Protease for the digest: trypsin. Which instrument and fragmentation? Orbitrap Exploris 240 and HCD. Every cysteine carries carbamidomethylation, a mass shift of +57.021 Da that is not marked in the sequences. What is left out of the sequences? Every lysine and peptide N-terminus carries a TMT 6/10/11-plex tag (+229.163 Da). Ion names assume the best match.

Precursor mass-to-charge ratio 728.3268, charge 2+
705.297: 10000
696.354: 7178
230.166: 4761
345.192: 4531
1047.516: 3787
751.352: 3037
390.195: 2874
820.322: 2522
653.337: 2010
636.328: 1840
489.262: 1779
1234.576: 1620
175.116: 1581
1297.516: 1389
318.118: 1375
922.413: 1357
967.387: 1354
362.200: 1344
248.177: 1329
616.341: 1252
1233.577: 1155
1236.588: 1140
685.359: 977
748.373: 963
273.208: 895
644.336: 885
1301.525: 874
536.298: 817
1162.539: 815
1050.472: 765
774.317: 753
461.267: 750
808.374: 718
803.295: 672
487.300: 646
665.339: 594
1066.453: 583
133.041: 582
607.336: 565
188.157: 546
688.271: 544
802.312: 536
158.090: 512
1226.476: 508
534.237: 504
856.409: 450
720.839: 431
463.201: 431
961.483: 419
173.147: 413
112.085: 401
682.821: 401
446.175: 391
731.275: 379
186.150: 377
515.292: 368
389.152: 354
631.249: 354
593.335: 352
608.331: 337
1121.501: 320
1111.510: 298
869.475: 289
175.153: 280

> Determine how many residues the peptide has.
11 residues.

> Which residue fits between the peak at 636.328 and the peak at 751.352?
The gap equals 115.024 and corresponds to asparagine (N) with deamidation, which has a residue mass of 115.027.

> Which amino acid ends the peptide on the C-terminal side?
That is arginine (R).

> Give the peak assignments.
175.116 [y1] | 463.201 [y4] | 534.237 [y5] | 705.297 [y7] | 820.322 [y8] | 967.387 [y9] | 1066.453 [y10] | 390.195 [b1] | 489.262 [b2] | 636.328 [b3] | 751.352 [b4] | 808.374 [b5] | 922.413 [b6] | 1050.472 [b8] | 1121.501 [b9] | 158.090 [y1-NH3] | 318.118 [y2-NH3] | 389.152 [y3-NH3] | 446.175 [y4-NH3] | 631.249 [y6-NH3] | 688.271 [y7-NH3] | 803.295 [y8-NH3] | 362.200 [a1] | 461.267 [a2] | 608.331 [a3] | 112.085 [imm. R-NH3] | 133.041 [imm. C(cam)] | 230.166 [whole tag]

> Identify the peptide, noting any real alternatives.
1) CVFN[Deamidated]GNAGACR [99%]

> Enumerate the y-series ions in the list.
y1, y4, y5, y7, y8, y9 and y10.